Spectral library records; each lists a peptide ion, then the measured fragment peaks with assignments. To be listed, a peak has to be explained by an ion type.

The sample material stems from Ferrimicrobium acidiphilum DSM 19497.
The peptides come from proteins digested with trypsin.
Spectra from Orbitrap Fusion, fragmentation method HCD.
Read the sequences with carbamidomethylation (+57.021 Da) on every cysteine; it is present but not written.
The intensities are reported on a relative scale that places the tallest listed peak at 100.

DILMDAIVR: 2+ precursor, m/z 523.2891
175.119 4 y1+
201.124 74 a2+
217.137 8 internal LM-CO
229.119 42 b2+
245.132 4 internal LM
274.188 3 y2+
342.203 13 b3+
360.160 2 internal LMD
387.272 4 y3+
409.236 4 y7++
431.195 1 internal LMDA
458.309 16 y4+
573.337 51 y5+
704.378 71 y6+
817.462 100 y7+
Match probability: 99%

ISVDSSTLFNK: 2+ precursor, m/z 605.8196
120.080 7 F immonium
129.102 16 y1-H2O+
147.113 12 y1+
173.128 32 a2+
183.113 11 b2-H2O+
201.123 46 b2+
261.156 8 y2+
796.424 31 y7+
911.448 100 y8+
1097.552 91 y10+
Match probability: 99%

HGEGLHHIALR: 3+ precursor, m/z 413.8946
305.196 100 y5++
359.240 48 y3+
384.678 31 b7++
472.324 80 y4+
494.234 34 b5+
551.814 45 y10++
603.297 32 a6+
609.385 63 y5+
631.295 73 b6+
Match probability: 99%

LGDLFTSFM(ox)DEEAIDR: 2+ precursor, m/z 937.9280
171.112 2 b2+
175.118 9 y1+
201.123 5 internal DL-CO
229.119 4 internal DL
233.165 7 internal LF-CO
249.124 3 internal FT
261.159 6 internal LF
286.140 61 b3+
290.146 10 y2+
371.229 22 a4+
399.223 10 b4+
403.228 5 y3+
433.209 19 internal GDLF
474.269 12 y4+
518.299 11 a5+
546.295 10 b5+
571.243 4 y9++
603.309 11 y5+
629.327 4 b6-H2O+
647.348 4 b6+
665.287 3 y11++
716.363 4 b7-H2O+
729.817 4 y12-H2O++
732.352 14 y6+
734.368 3 b7+
847.380 18 y7+
905.930 3 precursor-CH4SO++
928.921 6 precursor-H2O++
930.420 12 y8-CH4SO+
994.416 26 y8+
1077.485 17 y9-CH4SO+
1123.483 3 y9-H2O+
1141.486 33 y9+
1164.519 32 y10-CH4SO+
1228.517 72 y10+
1265.568 54 y11-CH4SO+
1311.552 6 y11-H2O+
1329.563 100 y11+
1412.634 28 y12-CH4SO+
1458.632 5 y12-H2O+
1459.605 3 y12-NH3+
1476.632 48 y12+
Match probability: 99%

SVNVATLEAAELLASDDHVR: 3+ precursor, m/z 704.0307
159.113 70 a2+
175.118 5 y1+
186.124 34 internal VN-CO
187.108 37 b2+
214.119 20 internal VN
285.157 9 internal NVA
301.151 62 b3+
372.225 18 a4+
386.203 7 internal NVAT
400.220 16 b4+
411.247 14 y3+
526.273 11 y4+
641.306 19 y5+
713.352 20 y13++
728.336 59 y6+
769.895 15 y14++
770.398 21 y14++ isotope
799.376 95 y7+
820.424 37 y15++
820.922 48 y15++ isotope
846.935 10 y16-H2O++
847.432 19 y16-NH3++
855.939 100 y16++
905.470 16 y17++
905.979 22 y17++ isotope
912.458 64 y8+
953.499 13 y18-H2O++
953.979 9 y18-NH3++
954.474 16 y18-NH3++ isotope
962.497 49 y18++
962.998 66 y18++ isotope
1025.533 37 y9+
1154.578 38 y10+
1225.618 30 y11+
1296.659 28 y12+
1425.704 23 y13+
1538.769 8 y14+
Match probability: 99%